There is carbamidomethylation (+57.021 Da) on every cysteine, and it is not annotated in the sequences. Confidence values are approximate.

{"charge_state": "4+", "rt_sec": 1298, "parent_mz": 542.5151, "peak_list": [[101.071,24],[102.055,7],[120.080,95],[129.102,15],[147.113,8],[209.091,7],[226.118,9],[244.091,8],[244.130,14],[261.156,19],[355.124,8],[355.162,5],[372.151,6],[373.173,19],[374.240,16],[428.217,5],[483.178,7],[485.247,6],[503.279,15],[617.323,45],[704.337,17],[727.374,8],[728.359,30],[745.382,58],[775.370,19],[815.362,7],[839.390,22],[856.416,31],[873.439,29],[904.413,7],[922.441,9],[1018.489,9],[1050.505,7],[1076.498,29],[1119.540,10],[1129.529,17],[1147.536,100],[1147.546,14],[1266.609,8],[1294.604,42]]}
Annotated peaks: 101.071 = immonium Q | 102.055 = immonium E | 120.080 = immonium F | 129.102 = y1-H2O | 147.113 = y1 | 226.118 = b2-H2O | 244.091 = int(NE) | 244.130 = b2 | 261.156 = y2 | 355.162 = b3-H2O | 372.151 = int(QNE) | 373.173 = b3 | 374.240 = y3 | 428.217 = y7-H2O^2+ | 503.279 = y4 | 617.323 = y5 | 704.337 = b6 | 727.374 = y6-H2O | 728.359 = y6-NH3 | 745.382 = y6 | 856.416 = y7-NH3 | 873.439 = y7 | 1076.498 = b10 | 1119.540 = a11 | 1129.529 = b11-H2O | 1147.536 = b11 | 1266.609 = a12 | 1294.604 = b12
Proposed peptide: DKEPPHGTVDAFQQNEINK
Confidence: very strong
Intensity explained: 85%
Protein: Seed biotin-containing protein SBP65 (LOC101504303, A0A1S2XET4)
Residues: 40-58
Protein's organism: Cicer arietinum
Measured neutral mass: 2166.031 Da
Order taken from the database: D1-K2, P4-H6, G7-D10

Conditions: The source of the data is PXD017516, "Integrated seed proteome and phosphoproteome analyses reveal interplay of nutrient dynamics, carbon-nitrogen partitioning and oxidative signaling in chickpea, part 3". The sample was obtained from Cicer arietinum. Sample details: material: seed; extract: TiO2 phosphopeptide enrichment. Protein cleavage by trypsin. Measurements were performed with TripleTOF 6600 as the instrument.